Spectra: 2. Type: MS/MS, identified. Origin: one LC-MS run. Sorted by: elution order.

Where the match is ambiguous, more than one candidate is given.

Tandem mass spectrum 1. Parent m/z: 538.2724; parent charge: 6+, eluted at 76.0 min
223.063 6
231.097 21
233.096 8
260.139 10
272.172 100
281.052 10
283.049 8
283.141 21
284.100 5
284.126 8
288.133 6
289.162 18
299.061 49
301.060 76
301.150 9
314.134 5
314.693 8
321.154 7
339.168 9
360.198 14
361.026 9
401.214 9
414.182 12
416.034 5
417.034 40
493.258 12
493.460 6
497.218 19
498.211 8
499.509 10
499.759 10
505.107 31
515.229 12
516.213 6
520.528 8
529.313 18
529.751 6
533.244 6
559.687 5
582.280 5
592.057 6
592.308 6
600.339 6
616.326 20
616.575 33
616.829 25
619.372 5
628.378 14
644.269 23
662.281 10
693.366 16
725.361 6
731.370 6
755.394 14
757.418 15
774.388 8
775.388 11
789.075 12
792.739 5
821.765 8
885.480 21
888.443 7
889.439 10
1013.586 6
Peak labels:
272.172  y2
401.214  y3
529.313  y4
628.378  y5
314.693  y5++
757.418  y6
885.480  y7
1013.586  y8
600.339  y10++
693.366  y17+++
755.394  y18+++
789.075  y19+++
301.150  b3
533.244  b5
662.281  b6
283.141  b3-H2O
284.126  b3-NH3
414.182  b4-H2O
515.229  b5-H2O
516.213  b5-NH3
644.269  b6-H2O
Best candidate: QATMTETPTWHRPLQC[+57.0215]SSVKQEVKEPR
Probability correct: 0.99

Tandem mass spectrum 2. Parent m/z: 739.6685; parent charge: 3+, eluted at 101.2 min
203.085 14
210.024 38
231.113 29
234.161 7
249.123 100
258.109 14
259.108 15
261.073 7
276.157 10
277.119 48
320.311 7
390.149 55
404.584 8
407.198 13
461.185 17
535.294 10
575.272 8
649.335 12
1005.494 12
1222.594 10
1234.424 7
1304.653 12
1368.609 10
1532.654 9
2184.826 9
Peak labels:
276.157  y2
407.198  y3
535.294  y4
649.335  y5
1005.494  y8
1368.609  y11
277.119  b2
259.108  b2-H2O
390.149  b3-H2O
461.185  b4-H2O
249.123  a2
203.085  MA internal
258.109  AEG internal
Best candidate: EFMAAEGIM[+15.9949]SEDQLNKMEK
Probability correct: 0.90

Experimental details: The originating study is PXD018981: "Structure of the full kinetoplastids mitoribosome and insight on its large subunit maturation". Species listed for the study: Leishmania tarentolae and Trypanosoma cruzi cruzi. Proteins were proteolysed with trypsin. For these measurements the instrument was Q Exactive.